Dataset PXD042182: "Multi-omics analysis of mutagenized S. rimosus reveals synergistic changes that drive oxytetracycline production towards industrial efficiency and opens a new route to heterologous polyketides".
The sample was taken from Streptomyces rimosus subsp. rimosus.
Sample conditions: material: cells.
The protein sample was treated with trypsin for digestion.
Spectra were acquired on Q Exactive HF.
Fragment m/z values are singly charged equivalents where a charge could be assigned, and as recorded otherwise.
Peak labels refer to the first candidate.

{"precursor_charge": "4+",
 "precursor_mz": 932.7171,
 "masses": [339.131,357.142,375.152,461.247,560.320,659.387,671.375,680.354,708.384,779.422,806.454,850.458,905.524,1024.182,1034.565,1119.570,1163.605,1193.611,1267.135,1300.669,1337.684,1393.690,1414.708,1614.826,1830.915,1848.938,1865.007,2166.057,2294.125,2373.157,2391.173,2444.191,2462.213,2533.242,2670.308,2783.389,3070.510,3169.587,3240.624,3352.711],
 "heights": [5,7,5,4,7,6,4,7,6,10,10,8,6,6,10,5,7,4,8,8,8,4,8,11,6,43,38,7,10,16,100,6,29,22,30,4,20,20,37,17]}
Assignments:
357.14 → b4-H2O
375.15 → b4
461.25 → y4
560.32 → y5
659.39 → y6
806.45 → y7
905.52 → y8
1024.18 → y28^3
1034.57 → y9
1163.61 → y10
1267.14 → y24^2
1300.67 → y11
1337.68 → b13
1414.71 → y12
1614.83 → y14
1830.92 → y16-H2O
1848.94 → y16
2166.06 → y19
2294.13 → y21
2373.16 → y22-H2O
2391.17 → y22
2444.19 → y23-H2O
2462.21 → y23
2533.24 → y24
2670.31 → y25
2783.39 → y26
3070.51 → y28
3169.59 → y29
3240.62 → y30
Top hit: GSTELAVWTLHAAPGATSEPHSLNHEEVFVVQTGR
ID confidence: confident
Elemental formula: C164H251N47O53; Error: +0.1 ppm; Explained intensity: 81%; Cleavages seen: 22 of 34; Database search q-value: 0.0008; From protein: Cupin domain protein (SRIMR7_40195, A0ABY3ZIZ9); Residues: 28-62; Taxon: Streptomyces rimosus; Order taken from the database: G1-E4, W8-T9, G15-A16, T17-E19, P20-H21, S22-L23, Q32-R35